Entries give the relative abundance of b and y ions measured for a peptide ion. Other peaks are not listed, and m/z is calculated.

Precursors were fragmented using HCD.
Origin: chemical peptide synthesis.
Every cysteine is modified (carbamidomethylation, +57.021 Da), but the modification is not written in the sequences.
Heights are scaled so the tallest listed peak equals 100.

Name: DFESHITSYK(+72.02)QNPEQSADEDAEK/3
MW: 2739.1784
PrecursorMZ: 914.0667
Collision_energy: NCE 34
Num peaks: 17
147.113 26 y1+
347.193 31 y3+
462.219 23 y4+
609.760 18 y11++
616.236 41 b5+
706.289 17 y6+
729.320 48 b6+
777.326 29 y7+
830.368 34 b7+
864.358 66 y8+
917.400 22 b8+
992.417 30 y9+
1080.463 27 b9+
1121.459 24 y10+
1218.512 100 y11+
1280.579 49 b10+
1522.681 16 b12+

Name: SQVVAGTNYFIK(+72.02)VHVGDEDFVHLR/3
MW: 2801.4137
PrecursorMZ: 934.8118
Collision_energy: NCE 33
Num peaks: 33
175.119 14 y1+
216.098 100 b2+
288.203 8 y2+
315.166 53 b3+
414.235 9 b4+
425.262 7 y3+
485.272 3 b5+
524.330 3 y4+
662.326 5 y11++
671.399 17 y5+
711.860 2 y12++
786.426 6 y6+
811.918 8 y13++
858.459 3 b15++
868.460 6 y14++
915.468 15 y7+
920.447 3 b9+
941.994 8 y15++
1023.526 6 y16++
1030.495 3 y8+
1080.547 4 y17++
1087.517 39 y9+
1131.071 2 y18++
1159.582 11 y19++
1186.585 26 y10+
1195.100 15 y20++
1244.635 8 y21++
1294.169 4 y22++
1323.644 47 y11+
1422.712 24 y12+
1622.828 19 y13+
1735.913 5 y14+
1882.981 2 y15+

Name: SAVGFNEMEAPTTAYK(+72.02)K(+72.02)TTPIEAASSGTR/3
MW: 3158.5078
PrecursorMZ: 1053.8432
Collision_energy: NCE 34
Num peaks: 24
159.076 3 b2+
175.119 12 y1+
258.145 3 b3+
315.166 6 b4+
333.188 3 y3+
420.220 7 y4+
462.235 3 b5+
494.757 3 y10++
507.252 13 y5+
576.278 2 b6+
578.289 10 y6+
649.326 21 y7+
705.320 5 b7+
778.369 20 y8+
877.452 4 y15++
891.453 6 y9+
965.403 3 b9+
988.506 100 y10+
1036.440 7 b10+
1089.553 28 y11+
1190.601 50 y12+
1191.580 29 b21++
1390.717 22 y13+
1590.833 8 y14+

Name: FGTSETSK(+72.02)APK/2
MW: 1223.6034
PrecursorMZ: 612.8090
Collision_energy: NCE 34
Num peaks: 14
147.113 34 y1+
205.097 64 b2+
244.166 98 y2+
306.145 21 b3+
315.203 48 y3+
352.203 5 y6++
460.240 14 y8++
515.319 15 y4+
602.351 44 y5+
703.398 100 y6+
832.441 62 y7+
919.473 98 y8+
1020.521 30 y9+
1077.542 48 y10+

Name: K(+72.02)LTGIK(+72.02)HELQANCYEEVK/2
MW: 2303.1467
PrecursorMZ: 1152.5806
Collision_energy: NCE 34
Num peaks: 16
147.113 71 y1+
246.181 100 y2+
314.207 84 b2+
375.224 55 y3+
415.255 39 b3+
472.277 96 b4+
504.266 63 y4+
585.361 59 b5+
646.864 27 b10++
667.330 33 y5+
922.536 57 b7+
1051.578 81 b8+
1164.662 52 b9+
1292.721 60 b10+
1363.758 30 b11+
1477.801 32 b12+